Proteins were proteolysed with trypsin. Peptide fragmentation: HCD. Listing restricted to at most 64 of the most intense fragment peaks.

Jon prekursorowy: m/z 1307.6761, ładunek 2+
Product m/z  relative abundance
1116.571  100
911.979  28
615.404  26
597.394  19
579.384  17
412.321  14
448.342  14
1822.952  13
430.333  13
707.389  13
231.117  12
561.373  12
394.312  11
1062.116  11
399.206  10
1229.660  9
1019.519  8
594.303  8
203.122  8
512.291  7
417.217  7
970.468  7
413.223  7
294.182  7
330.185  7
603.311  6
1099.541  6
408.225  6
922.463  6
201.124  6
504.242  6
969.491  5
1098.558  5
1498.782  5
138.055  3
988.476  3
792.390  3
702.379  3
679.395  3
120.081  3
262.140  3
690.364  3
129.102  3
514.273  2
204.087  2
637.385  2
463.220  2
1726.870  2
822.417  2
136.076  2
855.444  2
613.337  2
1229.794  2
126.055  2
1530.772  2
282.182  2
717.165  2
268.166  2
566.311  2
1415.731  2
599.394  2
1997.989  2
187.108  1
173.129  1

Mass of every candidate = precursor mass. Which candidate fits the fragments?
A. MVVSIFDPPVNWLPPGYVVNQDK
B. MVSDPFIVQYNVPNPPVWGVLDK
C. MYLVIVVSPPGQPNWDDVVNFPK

Best fit: A
For the b and y ions, the match counts are 17 for A, 2 for B and 0 for C.

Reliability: almost certain
Identified fragments: immonium F (120.081); y1-H2O (129.102); immonium Y (136.076); internal-SI-CO (173.129); internal-VS (187.108); internal-SI (201.124); a2 (203.122); b2 (231.117); y2 (262.140); internal-PPV (294.182); b3 (330.185); b4-H2O (399.206); internal-PPVN (408.225); b4 (417.217); internal-SIFD (463.220); y4 (504.242); b5-H2O (512.291); internal-PPVNW (594.303); y5 (603.311); internal-PPGYVV (613.337); y6 (702.379); internal-PPVNWL (707.389); b7 (792.390); y16^2+ (911.979); y8 (922.463); y17^2+ (969.491); y9 (1019.519); y10-H2O (1098.558); y10-NH3 (1099.541); y10 (1116.571); y11 (1229.660); y12 (1415.731); b13 (1498.782); y16 (1822.952)